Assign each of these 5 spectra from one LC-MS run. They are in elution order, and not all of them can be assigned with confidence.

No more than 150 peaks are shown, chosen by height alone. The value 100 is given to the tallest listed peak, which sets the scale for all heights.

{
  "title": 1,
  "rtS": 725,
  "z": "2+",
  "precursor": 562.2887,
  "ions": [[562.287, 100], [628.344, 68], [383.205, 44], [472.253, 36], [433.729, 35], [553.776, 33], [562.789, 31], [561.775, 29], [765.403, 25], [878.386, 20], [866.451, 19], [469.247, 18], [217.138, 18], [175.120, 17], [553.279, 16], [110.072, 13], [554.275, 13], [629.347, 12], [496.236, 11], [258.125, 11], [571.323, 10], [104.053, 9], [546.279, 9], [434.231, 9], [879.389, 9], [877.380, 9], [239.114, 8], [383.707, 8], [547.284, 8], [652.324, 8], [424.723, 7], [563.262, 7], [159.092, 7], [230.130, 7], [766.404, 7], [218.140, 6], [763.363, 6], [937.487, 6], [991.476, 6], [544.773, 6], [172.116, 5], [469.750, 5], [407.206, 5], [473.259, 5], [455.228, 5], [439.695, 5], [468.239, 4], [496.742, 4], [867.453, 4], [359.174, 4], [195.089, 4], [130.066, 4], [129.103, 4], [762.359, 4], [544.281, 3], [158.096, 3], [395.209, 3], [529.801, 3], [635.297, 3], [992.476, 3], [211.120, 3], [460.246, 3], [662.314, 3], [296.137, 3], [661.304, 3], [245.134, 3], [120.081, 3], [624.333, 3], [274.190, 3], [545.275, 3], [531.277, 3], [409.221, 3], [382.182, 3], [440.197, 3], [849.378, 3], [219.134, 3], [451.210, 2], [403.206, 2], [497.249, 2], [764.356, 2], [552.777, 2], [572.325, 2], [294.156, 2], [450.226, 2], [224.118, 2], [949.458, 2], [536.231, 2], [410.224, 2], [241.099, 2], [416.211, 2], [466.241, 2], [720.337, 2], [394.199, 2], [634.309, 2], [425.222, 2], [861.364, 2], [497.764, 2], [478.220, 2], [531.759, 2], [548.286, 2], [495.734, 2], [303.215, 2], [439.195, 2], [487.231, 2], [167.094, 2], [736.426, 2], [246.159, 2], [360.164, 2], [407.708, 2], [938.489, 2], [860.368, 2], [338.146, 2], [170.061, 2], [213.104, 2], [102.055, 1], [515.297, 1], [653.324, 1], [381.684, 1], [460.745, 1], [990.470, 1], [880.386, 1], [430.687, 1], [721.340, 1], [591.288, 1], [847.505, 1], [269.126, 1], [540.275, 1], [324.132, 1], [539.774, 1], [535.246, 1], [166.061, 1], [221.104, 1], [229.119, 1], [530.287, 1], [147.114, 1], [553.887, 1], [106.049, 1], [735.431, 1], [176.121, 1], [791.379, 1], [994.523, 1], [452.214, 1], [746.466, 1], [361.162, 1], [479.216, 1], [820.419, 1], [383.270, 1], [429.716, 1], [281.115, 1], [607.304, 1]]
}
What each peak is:
* 102.055 = imm E
* 110.072 = imm H
* 159.092 = imm W
* 167.094 = int(HG-28)
* 175.120 = y1
* 176.121 = y1 isotope
* 195.089 = int(HG)
* 211.120 = int(TH-28)
* 221.104 = int(TH-18)
* 230.130 = a2
* 239.114 = int(TH)
* 258.125 = b2
* 294.156 = int(HGV)
* 296.137 = int(THG)
* 359.174 = b3
* 383.205 = y7(2+)
* 383.707 = y7(2+) isotope
* 424.723 = y8-18(2+)
* 425.222 = y8-18(2+) isotope
* 433.729 = y8(2+)
* 434.231 = y8(2+) isotope
* 455.228 = y4-17
* 460.246 = y9-18(2+)
* 460.745 = y9-18(2+) isotope
* 468.239 = a4
* 469.247 = y9(2+)
* 469.750 = y9(2+) isotope
* 472.253 = y4
* 473.259 = y4 isotope
* 478.220 = b4-18
* 496.236 = b4
* 535.246 = b5-18
* 553.279 = p-18(2+)
* 553.776 = p-17(2+)
* 554.275 = p-17(2+) isotope
* 562.287 = p(2+)
* 562.789 = p(2+) isotope
* 571.323 = y5
* 572.325 = y5 isotope
* 628.344 = y6
* 629.347 = y6 isotope
* 634.309 = b6-18
* 652.324 = b6
* 653.324 = b6 isotope
* 765.403 = y7
* 766.404 = y7 isotope
* 820.419 = b8
* 866.451 = y8
* 867.453 = y8 isotope
* 937.487 = y9
* 938.489 = y9 isotope
* 949.458 = b9
Proposed peptide: WATHGVPAER - 0.99
Modified residues: none | Monoisotopic mass: 1122.5570 Da | Precursor error: +5.2 ppm | Species: Nitratidesulfovibrio vulgaris
Another precursor seems to contribute: MLDTDHYAR, charge 2, m/z 561.26; its peaks: b2 245.134, y2 246.159, y3 409.221, y4 546.279, y5 661.304, y6 762.359, y7 877.380, y8 990.470

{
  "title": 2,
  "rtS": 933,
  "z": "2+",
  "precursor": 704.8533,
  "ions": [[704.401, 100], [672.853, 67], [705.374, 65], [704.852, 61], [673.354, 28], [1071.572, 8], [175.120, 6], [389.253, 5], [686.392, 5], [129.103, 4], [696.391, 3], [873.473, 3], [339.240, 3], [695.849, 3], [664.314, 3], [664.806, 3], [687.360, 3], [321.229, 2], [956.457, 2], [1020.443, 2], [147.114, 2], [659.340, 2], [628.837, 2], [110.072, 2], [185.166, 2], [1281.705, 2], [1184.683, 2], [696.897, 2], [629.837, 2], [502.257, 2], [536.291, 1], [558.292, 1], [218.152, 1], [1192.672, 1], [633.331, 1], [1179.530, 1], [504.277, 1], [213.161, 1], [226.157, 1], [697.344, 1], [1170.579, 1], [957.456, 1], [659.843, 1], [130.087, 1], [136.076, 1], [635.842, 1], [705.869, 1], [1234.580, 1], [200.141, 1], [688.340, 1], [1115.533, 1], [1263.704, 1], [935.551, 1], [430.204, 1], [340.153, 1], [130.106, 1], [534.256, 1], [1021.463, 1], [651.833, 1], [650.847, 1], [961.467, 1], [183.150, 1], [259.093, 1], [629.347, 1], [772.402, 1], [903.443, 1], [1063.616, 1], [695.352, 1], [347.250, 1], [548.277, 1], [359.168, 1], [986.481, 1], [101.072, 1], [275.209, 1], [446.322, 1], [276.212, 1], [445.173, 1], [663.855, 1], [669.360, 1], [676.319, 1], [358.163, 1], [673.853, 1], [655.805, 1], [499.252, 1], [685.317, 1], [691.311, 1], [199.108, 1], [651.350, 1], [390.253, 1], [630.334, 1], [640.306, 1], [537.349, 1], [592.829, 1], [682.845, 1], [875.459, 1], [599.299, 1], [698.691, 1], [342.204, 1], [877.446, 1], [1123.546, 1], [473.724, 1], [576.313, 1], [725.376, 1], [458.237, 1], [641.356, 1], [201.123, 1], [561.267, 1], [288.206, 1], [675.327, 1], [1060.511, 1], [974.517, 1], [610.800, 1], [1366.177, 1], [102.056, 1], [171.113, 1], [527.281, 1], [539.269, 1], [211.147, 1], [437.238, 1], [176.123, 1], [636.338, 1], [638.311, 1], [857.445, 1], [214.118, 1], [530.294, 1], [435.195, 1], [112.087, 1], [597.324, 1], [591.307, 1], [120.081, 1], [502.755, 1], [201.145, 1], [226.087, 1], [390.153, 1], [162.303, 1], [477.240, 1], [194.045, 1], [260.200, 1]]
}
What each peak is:
* 102.056 = imm E
* 112.087 = imm R-17
* 175.120 = y1
* 176.123 = y1 isotope
* 185.166 = a2
* 213.161 = b2
* 288.206 = y2
* 342.204 = b3
* 389.253 = y3
* 390.253 = y3 isotope
* 502.257 = y8-64(2+)
* 502.755 = y8-64(2+) isotope
* 504.277 = y4
* 534.256 = y8(2+)
* 633.331 = y5
* 672.853 = p-64(2+)
* 673.354 = p-64(2+) isotope
* 673.853 = p-64(2+) 2nd isotope
* 695.849 = p-18(2+)
* 704.852 = p(2+)
* 772.402 = y6-17
* 903.443 = y7-17
* 956.457 = b8-64
* 957.456 = b8-64 isotope
* 1020.443 = b8
* 1179.530 = y9-17
* 1234.580 = b10
Proposed peptide: VIEM[Oxidation]MREDTLR - 0.50; else VIEMM[Oxidation]REDTLR - 0.40
The site of the modification is ambiguous.
Species: Nitratidesulfovibrio vulgaris

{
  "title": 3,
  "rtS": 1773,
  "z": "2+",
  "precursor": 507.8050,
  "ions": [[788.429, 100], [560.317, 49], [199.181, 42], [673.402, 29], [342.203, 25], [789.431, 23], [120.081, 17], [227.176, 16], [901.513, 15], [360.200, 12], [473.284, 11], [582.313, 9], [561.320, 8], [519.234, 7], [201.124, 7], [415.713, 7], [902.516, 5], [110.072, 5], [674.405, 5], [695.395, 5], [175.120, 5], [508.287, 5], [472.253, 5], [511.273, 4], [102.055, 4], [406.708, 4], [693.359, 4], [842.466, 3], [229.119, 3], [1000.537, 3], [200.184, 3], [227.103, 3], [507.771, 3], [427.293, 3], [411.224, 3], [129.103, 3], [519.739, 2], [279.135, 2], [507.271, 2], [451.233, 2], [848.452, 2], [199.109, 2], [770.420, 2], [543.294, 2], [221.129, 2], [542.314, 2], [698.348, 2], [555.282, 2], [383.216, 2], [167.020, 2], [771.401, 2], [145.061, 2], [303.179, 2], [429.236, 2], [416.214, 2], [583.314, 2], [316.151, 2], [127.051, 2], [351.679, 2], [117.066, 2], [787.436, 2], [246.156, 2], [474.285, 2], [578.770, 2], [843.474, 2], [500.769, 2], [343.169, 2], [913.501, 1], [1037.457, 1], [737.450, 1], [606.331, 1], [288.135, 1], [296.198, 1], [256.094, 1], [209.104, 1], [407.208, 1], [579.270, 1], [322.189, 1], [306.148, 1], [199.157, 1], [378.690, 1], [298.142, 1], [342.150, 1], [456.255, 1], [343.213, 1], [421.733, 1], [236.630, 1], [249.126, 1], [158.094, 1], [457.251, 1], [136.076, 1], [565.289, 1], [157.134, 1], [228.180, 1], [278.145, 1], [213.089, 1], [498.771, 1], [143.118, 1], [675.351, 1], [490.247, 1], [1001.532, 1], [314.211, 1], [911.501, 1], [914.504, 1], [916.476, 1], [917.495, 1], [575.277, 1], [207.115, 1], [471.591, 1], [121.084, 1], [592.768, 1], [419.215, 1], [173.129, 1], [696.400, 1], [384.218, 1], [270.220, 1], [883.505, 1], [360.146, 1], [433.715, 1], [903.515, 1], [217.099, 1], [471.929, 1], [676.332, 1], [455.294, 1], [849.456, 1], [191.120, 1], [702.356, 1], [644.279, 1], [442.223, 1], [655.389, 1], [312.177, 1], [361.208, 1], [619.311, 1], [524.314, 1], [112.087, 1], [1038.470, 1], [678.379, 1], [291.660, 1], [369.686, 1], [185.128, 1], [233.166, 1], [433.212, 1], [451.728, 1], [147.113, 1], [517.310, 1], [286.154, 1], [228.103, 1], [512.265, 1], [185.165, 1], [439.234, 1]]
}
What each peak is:
* 112.087 = imm R-17
* 158.094 = y1-17
* 173.129 = int(IS-28)
* 175.120 = y1
* 199.181 = a2
* 200.184 = a2 isotope
* 201.124 = int(IS)
* 227.176 = b2
* 228.180 = b2 isotope
* 229.119 = int(LD)
* 246.156 = y2
* 286.154 = y3-17
* 298.142 = int(DIS-18)
* 303.179 = y3
* 314.211 = a3
* 316.151 = int(DIS)
* 342.203 = b3
* 360.200 = y4
* 429.236 = int(LDIS)
* 456.255 = y5-17
* 473.284 = y5
* 474.285 = y5 isotope
* 524.314 = b5-18
* 543.294 = y6-17
* 560.317 = y6
* 561.320 = y6 isotope
* 655.389 = y7-18
* 673.402 = y7
* 674.405 = y7 isotope
* 770.420 = y8-18
* 771.401 = y8-17
* 788.429 = y8
* 789.431 = y8 isotope
* 883.505 = y9-18
* 901.513 = y9
* 902.516 = y9 isotope
* 903.515 = y9 2nd isotope
Proposed peptide: LLDISLGGAR - 0.99
Modified residues: none | Monoisotopic mass: 1013.5869 Da | Precursor error: +8.4 ppm | Species: Nitratidesulfovibrio vulgaris
Another precursor seems to contribute: GSETFSAFLAQAHR, charge 3, m/z 507.92; its peaks: b2 145.061, y2 312.177, y3 383.216, y4 511.273, y5 582.313, y6 695.395, y7 842.466, y8 913.501, y9 1000.537

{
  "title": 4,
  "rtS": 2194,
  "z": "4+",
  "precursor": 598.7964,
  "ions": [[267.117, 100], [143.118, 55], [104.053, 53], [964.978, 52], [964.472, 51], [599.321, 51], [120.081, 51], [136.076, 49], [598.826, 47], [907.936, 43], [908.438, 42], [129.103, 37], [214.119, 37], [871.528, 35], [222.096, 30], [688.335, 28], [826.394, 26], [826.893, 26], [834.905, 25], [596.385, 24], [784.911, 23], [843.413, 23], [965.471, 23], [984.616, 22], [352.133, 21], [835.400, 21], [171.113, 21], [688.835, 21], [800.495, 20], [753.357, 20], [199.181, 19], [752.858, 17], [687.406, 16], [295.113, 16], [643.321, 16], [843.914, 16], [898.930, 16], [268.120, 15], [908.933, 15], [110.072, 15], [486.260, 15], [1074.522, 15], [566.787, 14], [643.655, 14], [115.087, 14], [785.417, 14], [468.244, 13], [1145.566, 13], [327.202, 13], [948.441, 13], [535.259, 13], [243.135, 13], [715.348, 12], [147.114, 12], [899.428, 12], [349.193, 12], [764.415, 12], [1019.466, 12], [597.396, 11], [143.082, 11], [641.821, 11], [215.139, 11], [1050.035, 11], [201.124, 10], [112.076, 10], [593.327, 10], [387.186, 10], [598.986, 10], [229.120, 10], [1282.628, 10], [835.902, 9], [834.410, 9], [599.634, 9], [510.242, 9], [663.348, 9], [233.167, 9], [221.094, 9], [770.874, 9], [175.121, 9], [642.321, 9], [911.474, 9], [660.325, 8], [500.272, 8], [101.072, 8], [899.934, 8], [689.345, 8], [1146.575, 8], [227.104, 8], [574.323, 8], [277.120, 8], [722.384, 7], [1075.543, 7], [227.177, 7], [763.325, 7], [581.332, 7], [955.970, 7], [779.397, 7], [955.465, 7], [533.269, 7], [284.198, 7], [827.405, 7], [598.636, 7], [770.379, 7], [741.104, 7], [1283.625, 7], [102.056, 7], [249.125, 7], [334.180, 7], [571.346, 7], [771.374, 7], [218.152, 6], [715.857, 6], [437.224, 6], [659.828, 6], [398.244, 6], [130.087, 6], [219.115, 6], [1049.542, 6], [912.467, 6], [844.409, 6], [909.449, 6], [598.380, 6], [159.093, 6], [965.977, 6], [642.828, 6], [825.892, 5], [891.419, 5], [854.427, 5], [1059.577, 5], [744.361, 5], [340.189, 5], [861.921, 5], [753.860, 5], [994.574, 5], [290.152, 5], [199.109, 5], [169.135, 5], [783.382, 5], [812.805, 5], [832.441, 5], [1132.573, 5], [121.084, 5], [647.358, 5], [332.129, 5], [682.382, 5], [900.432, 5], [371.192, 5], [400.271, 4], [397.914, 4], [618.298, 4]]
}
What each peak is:
* 101.072 = imm Q
* 102.056 = imm E
* 104.053 = imm M
* 110.072 = imm H
* 120.081 = imm F
* 121.084 = imm F isotope
* 129.103 = y1-18
* 130.087 = y1-17
* 136.076 = imm Y
* 143.118 = int(GI-28)
* 147.114 = y1
* 171.113 = int(GI)
* 199.181 = int(IL-28)
* 201.124 = y2-17
* 215.139 = int(LE-28)
* 218.152 = y2
* 221.094 = int(YG)
* 227.177 = int(IL)
* 243.135 = int(LE)
* 249.125 = int(FT)
* 267.117 = a2
* 268.120 = a2 isotope
* 284.198 = int(GIL)
* 295.113 = b2
* 334.180 = int(YGI)
* 349.193 = y3
* 352.133 = b3
* 371.192 = int(LEQ)
* 535.259 = y5
* 641.821 = y11(2+)
* 642.321 = y11(2+) isotope
* 642.828 = y11(2+) 2nd isotope
* 643.321 = y16(3+)
* 643.655 = y16(3+) isotope
* 659.828 = b11(2+)
* 660.325 = b11(2+) isotope
* 663.348 = y6
* 715.348 = y12(2+)
* 764.415 = y7
* 770.379 = y13-18(2+)
* 770.874 = y13-17(2+)
* 771.374 = y13-17(2+) isotope
* 779.397 = y13(2+)
* 834.410 = y14-18(2+)
* 834.905 = y14-17(2+)
* 835.400 = y14-17(2+) isotope
* 835.902 = y14-17(2+) 2nd isotope
* 843.413 = y14(2+)
* 843.914 = y14(2+) isotope
* 844.409 = y14(2+) 2nd isotope
* 898.930 = y15-18(2+)
* 899.428 = y15-18(2+) isotope
* 899.934 = y15-18(2+) 2nd isotope
* 900.432 = y15-18(2+) 3rd isotope
* 907.936 = y15(2+)
* 908.438 = y15(2+) isotope
* 908.933 = y15(2+) 2nd isotope
* 911.474 = y8
* 955.465 = y16-18(2+)
* 955.970 = y16-18(2+) isotope
* 964.472 = y16(2+)
* 964.978 = y16(2+) isotope
* 965.471 = y16(2+) 2nd isotope
* 965.977 = y16(2+) 3rd isotope
* 1049.542 = y18(2+)
* 1050.035 = y18(2+) isotope
* 1074.522 = y9
* 1145.566 = y10
* 1146.575 = y10 isotope
* 1282.628 = y11
* 1283.625 = y11 isotope
Proposed peptide: MYGILEQQFHAYFTKADMAK - 0.99
Modified residues: none | Monoisotopic mass: 2391.1392 Da | Precursor error: +7.2 ppm | Species: Nitratidesulfovibrio vulgaris

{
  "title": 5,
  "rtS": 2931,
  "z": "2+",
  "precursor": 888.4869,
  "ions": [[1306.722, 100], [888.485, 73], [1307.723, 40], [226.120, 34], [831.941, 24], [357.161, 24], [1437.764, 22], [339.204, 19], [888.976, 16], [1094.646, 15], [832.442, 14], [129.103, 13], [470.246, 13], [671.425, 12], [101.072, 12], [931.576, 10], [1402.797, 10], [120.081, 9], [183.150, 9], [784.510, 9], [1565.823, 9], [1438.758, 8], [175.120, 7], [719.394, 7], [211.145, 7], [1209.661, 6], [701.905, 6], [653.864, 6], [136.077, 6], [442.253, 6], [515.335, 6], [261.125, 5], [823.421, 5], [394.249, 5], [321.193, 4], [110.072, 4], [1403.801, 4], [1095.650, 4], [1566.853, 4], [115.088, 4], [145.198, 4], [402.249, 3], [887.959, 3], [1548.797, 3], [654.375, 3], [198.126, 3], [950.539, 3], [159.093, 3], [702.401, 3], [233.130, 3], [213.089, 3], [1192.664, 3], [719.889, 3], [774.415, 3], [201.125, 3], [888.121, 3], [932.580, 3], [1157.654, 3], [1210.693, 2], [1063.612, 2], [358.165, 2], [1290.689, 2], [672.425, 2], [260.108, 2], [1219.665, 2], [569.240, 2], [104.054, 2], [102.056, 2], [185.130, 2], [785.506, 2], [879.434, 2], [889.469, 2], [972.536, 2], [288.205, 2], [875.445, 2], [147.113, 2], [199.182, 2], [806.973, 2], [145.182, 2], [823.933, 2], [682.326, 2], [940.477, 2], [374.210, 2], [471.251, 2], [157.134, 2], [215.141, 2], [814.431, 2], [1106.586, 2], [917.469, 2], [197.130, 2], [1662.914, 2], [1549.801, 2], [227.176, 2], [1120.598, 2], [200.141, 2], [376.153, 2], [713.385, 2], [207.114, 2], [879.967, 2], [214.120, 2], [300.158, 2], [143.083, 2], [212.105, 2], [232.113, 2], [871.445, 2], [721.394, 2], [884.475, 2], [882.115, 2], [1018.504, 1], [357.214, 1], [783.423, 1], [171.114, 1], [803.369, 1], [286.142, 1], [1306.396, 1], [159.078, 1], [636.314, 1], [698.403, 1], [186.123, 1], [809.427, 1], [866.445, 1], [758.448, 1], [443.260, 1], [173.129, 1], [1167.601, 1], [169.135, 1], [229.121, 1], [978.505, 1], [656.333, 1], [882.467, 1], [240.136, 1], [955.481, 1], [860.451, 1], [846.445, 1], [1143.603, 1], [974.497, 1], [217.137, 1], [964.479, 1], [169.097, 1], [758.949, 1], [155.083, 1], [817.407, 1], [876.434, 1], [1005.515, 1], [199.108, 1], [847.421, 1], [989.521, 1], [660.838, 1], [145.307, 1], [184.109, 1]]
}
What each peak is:
* 101.072 = imm Q
* 104.054 = imm M
* 120.081 = imm F
* 136.077 = imm Y
* 171.114 = int(LG)
* 175.120 = y1
* 183.150 = a2
* 198.126 = int(PQ-28)
* 211.145 = b2
* 213.089 = int(PD)
* 226.120 = int(PQ)
* 232.113 = int(QM-28)
* 260.108 = int(QM)
* 288.205 = y2
* 321.193 = b3-18
* 339.204 = b3
* 357.161 = int(PQM)
* 358.165 = int(PQM) isotope
* 376.153 = int(PDY)
* 402.249 = y3
* 442.253 = a4
* 443.260 = a4 isotope
* 470.246 = b4
* 471.251 = b4 isotope
* 515.335 = y4
* 569.240 = int(PQMPD)
* 653.864 = y11(2+)
* 671.425 = y6
* 672.425 = y6 isotope
* 682.326 = b6
* 774.415 = y13-18(2+)
* 783.423 = y13(2+)
* 784.510 = y7
* 823.421 = y14-17(2+)
* 831.941 = y14(2+)
* 832.442 = y14(2+) isotope
* 879.967 = p-17(2+)
* 888.485 = p(2+)
* 931.576 = y8
* 932.580 = y8 isotope
* 1094.646 = y9
* 1095.650 = y9 isotope
* 1209.661 = y10
* 1306.722 = y11
* 1307.723 = y11 isotope
* 1437.764 = y12
* 1438.758 = y12 isotope
* 1548.797 = y13-17
* 1549.801 = y13-17 isotope
* 1565.823 = y13
Proposed peptide: IPQMPDYFLGVINLR - 0.99
Modified residues: none | Monoisotopic mass: 1774.9440 Da | Precursor error: +8.6 ppm | Species: Nitratidesulfovibrio vulgaris

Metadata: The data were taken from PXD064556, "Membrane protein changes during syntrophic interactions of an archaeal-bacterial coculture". Species listed for the study: Nitratidesulfovibrio vulgaris str. Hildenborough and Methanococcus maripaludis S2. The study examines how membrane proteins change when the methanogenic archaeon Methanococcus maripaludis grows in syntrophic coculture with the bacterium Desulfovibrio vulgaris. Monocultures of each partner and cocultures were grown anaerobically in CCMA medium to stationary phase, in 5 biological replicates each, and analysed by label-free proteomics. Sample conditions: material: whole cells; medium: CCMA medium, anaerobic, 37 °C; time: stationary phase. Digestion: trypsin. Instrument = Orbitrap Exploris 480; fragmentation = HCD.